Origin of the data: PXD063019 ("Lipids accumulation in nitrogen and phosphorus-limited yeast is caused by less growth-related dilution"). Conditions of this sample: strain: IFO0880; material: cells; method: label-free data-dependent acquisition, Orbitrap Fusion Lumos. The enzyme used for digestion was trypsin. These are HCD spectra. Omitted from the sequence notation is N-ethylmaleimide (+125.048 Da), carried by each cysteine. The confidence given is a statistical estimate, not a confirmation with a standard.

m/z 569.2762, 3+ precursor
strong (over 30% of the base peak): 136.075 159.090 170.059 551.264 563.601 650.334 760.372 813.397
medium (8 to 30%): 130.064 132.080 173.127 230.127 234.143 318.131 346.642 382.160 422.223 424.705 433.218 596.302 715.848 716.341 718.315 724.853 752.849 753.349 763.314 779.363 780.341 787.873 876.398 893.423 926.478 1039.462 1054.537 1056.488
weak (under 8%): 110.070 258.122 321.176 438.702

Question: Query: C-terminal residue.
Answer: Lysine, K.

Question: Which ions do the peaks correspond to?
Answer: y14++ at 760.372 | parent-NH3+++ at 563.601 | y6 at 650.334 | y7 at 813.397 | immonium W at 159.090 | y5 at 551.264 | immonium Y at 136.075 | y13-NH3++ at 716.341 | b8-NH3 at 876.398 | y8 at 926.478 | y4 at 422.223 | b8 at 893.423 | b7-NH3 at 763.314 | y13-H2O++ at 715.848 | y10 at 1054.537 | y11++ at 596.302 | b7-NH3++ at 382.160 | y13++ at 724.853 | b7 at 780.341 | b6-NH3++ at 346.642 | b9-NH3 at 1039.462 | a2 at 230.127 | b9 at 1056.488 | b5-NH3++ at 318.131 | y2 at 234.143 | b2 at 258.122 | b8-NH3++ at 438.702 | y3 at 321.176 | immonium H at 110.070

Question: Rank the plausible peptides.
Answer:
#1 WAQEHGALYVETSSK | almost certain

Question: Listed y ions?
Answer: y2, y3, y4, y5, y6, y7, y8, y10, y11, y13 and y14.

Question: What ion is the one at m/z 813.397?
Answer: Assignment for m/z 813.397: y7, i.e. the last 7 residues (YVETSSK), charge 1+.